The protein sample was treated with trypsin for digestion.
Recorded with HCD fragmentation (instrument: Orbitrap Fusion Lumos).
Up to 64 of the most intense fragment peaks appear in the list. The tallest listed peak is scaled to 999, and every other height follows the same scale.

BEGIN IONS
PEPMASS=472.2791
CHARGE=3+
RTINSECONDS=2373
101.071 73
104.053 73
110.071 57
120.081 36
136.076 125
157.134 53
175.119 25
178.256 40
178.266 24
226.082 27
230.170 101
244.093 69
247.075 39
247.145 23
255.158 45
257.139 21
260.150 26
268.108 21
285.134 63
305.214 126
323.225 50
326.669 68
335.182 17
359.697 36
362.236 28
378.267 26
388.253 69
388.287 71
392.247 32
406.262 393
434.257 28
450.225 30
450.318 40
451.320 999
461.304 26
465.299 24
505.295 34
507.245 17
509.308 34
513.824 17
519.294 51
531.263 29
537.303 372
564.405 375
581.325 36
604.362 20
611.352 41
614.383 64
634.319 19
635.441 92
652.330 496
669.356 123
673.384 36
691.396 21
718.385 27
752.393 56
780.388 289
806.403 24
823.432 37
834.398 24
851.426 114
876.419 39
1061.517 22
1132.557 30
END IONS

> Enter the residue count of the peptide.
It has 7 residues.

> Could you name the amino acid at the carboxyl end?
Lysine [K].

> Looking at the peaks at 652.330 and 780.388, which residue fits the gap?
The distance between the peaks is 128.058, which fits the residue mass of glutamine (Q), 128.059.

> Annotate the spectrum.
  451.320 y(1) +K[TMTpro]
  564.405 y(2) +L
  635.441 y(3) +A
  406.262 b(1) +[TMTpro]-T
  537.303 b(2) +M
  652.330 b(3) +D
  780.388 b(4) +Q
  851.426 b(5) +A
  519.294 b(2)-18
  634.319 b(3)-18
  834.398 b(5)-17
  378.267 a(1)
  509.308 a(2)
  752.393 a(4)
  823.432 a(5)
  244.093 internal DQ
  247.075 internal MD
  101.071 imm. Q
  104.053 imm. M
  305.214 whole tag

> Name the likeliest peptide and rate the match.
  [TMTpro]-TMDQALK[TMTpro] (99%)

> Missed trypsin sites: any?
Zero.

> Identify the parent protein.
Isoform 2 of Tropomyosin beta chain (Tpm2, P58774-2), residues 199 to 205; the same sequence is also encoded elsewhere (other genes: 1).

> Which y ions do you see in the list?
y1, y2 and y3.

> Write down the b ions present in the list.
b1, b2, b3, b4 and b5.